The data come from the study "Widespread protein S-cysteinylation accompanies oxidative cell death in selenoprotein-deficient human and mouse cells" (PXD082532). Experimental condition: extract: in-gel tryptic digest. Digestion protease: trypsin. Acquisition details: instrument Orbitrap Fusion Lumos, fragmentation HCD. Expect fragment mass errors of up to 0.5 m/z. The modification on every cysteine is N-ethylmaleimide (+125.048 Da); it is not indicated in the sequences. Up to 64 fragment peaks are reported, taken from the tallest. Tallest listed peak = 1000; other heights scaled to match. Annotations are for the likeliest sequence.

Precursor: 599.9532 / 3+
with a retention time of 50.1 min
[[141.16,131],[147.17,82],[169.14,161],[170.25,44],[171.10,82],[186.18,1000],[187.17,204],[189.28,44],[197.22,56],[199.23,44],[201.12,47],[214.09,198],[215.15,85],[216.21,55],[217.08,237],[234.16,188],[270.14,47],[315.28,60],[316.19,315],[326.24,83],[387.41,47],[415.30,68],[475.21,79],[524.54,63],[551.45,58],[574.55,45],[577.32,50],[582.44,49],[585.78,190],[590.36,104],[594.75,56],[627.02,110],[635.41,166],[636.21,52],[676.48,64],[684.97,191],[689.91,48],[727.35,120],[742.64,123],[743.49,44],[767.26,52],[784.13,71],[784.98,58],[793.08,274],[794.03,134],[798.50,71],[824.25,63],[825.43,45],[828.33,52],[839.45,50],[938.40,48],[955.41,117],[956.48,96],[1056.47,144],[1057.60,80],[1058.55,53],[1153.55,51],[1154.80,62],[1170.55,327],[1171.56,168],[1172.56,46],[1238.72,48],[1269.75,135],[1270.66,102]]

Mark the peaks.
y1 +K: 147.17
y2 +S: 234.16
y5 +AGI: 475.21
y6 +D: 590.36
y7 +H: 727.35
y8 +C: 955.41
y9 +T: 1056.47
y10 +N: 1170.55
y10(2+): 585.78
y11 +V: 1269.75
y11(2+): 635.41
y12(2+) +V: 684.97
y13(2+) +D: 742.64
y14(2+) +T: 793.08
b2 +NV: 214.09
b3 +T: 315.28
y2-NH3: 217.08
y8-NH3: 938.40
y10-NH3: 1153.55
a2: 186.18
y9 iso1: 1057.60
y10 iso1: 1171.56
y11 iso1: 1270.66

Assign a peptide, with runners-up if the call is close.
NVTDVVNTCHDAGISK
Posterior probability: 0.99
Other possibilities: none

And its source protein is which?
RNA-splicing ligase RtcB homolog (RTCB, Q9Y3I0, Homo sapiens), residues 477 to 492 (not unique: other genes encoding it, 1).

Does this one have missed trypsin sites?
There are none.

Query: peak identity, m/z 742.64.
m/z 742.64 is due to y13(2+), that is, the last 13 residues (DVVNTCHDAGISK), charge 2+.